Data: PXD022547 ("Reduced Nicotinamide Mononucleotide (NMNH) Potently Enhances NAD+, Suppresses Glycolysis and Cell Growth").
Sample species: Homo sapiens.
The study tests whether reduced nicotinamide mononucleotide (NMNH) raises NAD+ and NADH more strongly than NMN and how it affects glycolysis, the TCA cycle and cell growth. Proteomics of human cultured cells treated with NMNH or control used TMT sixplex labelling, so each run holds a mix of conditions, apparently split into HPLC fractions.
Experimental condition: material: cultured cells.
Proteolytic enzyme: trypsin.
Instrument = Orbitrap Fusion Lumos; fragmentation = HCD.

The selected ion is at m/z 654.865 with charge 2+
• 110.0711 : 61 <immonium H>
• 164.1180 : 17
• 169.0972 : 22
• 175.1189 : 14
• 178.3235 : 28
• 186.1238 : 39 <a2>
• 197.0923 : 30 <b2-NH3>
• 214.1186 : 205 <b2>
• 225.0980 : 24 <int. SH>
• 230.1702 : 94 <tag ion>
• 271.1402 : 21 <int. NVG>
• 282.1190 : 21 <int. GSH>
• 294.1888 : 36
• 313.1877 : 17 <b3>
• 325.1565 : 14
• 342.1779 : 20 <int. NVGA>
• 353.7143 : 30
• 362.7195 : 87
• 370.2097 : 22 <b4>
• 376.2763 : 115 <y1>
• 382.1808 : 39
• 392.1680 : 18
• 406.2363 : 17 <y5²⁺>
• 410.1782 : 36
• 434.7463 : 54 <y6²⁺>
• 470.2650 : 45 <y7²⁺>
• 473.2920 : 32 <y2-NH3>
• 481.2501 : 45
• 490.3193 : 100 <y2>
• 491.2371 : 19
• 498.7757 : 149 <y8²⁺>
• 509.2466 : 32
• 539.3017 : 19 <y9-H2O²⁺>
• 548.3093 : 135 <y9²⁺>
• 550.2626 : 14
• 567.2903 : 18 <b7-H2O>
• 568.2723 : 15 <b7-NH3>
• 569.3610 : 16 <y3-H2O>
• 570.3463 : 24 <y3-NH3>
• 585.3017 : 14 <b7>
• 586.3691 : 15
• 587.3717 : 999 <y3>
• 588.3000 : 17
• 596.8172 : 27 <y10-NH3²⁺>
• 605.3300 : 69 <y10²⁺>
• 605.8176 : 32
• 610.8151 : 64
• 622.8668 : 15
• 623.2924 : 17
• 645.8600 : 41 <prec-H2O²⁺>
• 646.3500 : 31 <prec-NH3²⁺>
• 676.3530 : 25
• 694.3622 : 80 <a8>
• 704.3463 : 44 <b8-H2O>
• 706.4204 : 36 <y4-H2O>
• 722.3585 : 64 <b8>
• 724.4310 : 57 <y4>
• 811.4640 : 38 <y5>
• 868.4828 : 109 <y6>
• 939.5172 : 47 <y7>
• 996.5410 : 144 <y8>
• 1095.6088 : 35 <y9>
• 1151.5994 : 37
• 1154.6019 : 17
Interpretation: VNVGAGSHPNK[+229.1629]
Estimated confidence: 0.99
Mods: a TMT 6/10/11-plex tag on K11; Formula: C53[13C]4H94N17[15N]O17; Monoisotopic mass: 1307.7149 Da; Matched intensity: 82%; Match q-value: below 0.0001; Precursor neutral mass: 1307.715 Da